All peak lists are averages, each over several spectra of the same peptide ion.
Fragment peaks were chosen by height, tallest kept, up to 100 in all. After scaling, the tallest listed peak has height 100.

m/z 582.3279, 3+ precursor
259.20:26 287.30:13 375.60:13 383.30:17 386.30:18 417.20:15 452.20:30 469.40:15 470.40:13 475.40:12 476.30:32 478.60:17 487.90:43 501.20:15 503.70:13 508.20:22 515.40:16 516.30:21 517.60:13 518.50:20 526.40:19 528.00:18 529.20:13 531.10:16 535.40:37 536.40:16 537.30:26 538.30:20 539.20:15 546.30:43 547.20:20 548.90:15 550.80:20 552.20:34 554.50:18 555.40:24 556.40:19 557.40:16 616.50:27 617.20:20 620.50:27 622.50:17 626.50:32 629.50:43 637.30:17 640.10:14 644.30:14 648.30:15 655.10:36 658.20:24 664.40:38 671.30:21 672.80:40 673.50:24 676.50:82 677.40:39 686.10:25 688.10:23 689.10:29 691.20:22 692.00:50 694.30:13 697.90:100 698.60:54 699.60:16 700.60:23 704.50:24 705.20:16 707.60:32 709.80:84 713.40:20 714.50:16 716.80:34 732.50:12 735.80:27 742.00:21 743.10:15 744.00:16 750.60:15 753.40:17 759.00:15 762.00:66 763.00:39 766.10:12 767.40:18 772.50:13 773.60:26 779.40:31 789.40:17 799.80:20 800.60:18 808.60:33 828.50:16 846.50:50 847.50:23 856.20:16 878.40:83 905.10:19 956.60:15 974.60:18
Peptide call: EALSSIGIQGLTVTEVK (0.99)
PTMs: none
Molecular formula: C76H133N19O27
Matched intensity: 23%
Order not shown by the fragments: A2-L3, I6-I8, T12-V13, V16-K17
Peak annotations:
y4 476.30
y9²⁺ 487.90
b11²⁺ 535.40
b13-H2O²⁺ 626.50
y12²⁺ 629.50
y13²⁺ 672.80
y6 676.50
y6 M+1 677.40
b14²⁺ 686.10
y14²⁺ 716.80
b15²⁺ 750.60
y7 789.40
y16²⁺ 808.60
y8 846.50
y8 M+1 847.50
b10 956.60
y9 974.60

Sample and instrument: The biological source of the sample is Escherichia coli. Fragmentation: CID. MS2 resolution: low (0.5 m/z tolerance).